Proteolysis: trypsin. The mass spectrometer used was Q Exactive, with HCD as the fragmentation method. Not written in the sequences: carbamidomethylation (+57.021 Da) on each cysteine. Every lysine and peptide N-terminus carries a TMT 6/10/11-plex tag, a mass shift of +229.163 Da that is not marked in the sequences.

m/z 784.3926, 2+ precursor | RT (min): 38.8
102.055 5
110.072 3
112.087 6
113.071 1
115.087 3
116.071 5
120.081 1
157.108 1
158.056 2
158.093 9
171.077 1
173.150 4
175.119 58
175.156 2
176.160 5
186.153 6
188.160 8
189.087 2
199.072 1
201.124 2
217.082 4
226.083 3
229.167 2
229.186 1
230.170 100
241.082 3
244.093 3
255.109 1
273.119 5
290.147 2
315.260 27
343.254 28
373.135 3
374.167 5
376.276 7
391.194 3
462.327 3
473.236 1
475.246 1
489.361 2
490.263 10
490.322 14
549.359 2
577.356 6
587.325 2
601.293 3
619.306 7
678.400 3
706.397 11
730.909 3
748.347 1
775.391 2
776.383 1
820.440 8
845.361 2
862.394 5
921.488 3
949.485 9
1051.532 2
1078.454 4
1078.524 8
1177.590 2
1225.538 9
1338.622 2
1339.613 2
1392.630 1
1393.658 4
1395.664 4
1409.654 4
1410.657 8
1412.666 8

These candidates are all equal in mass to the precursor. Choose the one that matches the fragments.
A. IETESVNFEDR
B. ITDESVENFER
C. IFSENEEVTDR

Candidate C.

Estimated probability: 0.99
Annotated peaks:
m/z 102.06: E immonium
m/z 112.09: R-NH3 immonium
m/z 120.08: F immonium
m/z 157.11: y_1-H2O
m/z 158.09: y_1-NH3
m/z 175.12: y_1
m/z 189.09: int SE-CO
m/z 199.07: int SE-H2O
m/z 201.12: int VT
m/z 217.08: int SE
m/z 226.08: int EN-H2O
m/z 230.17: intact tag
m/z 244.09: int EN
m/z 273.12: y_2-NH3
m/z 290.15: y_2
m/z 315.26: a_1
m/z 343.25: b_1
m/z 373.14: int ENE
m/z 374.17: y_3-NH3
m/z 391.19: y_3
m/z 462.33: a_2
m/z 473.24: y_4-NH3
m/z 490.26: y_4
m/z 490.32: b_2
m/z 549.36: a_3
m/z 577.36: b_3
m/z 601.29: y_5-H2O
m/z 619.31: y_5
m/z 678.40: a_4
m/z 706.40: b_4
m/z 748.35: y_6
m/z 775.39: precursor-H2O++
m/z 820.44: b_5
m/z 845.36: y_7-NH3
m/z 862.39: y_7
m/z 921.49: a_6
m/z 949.49: b_6
m/z 1078.45: y_9
m/z 1078.52: b_7
m/z 1177.59: b_8
m/z 1225.54: y_10
m/z 1393.66: b_10